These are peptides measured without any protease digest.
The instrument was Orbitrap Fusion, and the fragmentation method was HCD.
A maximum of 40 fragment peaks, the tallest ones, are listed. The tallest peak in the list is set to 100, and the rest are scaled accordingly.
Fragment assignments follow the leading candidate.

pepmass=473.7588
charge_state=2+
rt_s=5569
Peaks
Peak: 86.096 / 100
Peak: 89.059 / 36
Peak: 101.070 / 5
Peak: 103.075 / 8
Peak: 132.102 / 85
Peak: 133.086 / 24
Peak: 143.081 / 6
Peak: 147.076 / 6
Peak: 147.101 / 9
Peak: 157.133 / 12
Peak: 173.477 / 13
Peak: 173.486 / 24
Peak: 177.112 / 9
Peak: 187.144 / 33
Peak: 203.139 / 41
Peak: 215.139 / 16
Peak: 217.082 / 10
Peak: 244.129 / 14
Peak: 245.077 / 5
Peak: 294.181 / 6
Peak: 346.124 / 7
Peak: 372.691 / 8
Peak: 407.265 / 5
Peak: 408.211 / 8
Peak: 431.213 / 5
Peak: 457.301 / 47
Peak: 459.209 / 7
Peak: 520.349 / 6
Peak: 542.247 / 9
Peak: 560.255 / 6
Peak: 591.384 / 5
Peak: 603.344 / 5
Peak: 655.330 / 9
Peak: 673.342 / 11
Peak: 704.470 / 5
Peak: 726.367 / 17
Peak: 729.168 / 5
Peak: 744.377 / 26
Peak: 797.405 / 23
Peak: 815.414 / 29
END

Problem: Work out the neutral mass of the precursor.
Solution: (m/z − 1.00728) × 2 = 945.503 Da.

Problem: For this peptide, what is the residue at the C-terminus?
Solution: It is leucine or isoleucine (L/I).

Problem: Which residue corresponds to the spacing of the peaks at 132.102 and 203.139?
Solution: The gap amounts to 71.037; the matching residue is alanine (A) at residue mass 71.037.

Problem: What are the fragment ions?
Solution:
ion	m/z
y1	132.102
y2	203.139
b2	215.139
b4	431.213
b5	560.255
b6	673.342
b7	744.377
b8	815.414
b5-H2O	542.247
b6-H2O	655.330
b7-H2O	726.367
b8-H2O	797.405
a2	187.144
int. AA	143.081
int. TD	217.082
int. DE	245.077
int. TDE	346.124
int. LTDE	459.209
imm. L/I	86.096

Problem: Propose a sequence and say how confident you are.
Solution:
#1 TLTDELAAL (prob. 0.99)

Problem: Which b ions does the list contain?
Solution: b2, b4, b5, b6, b7 and b8.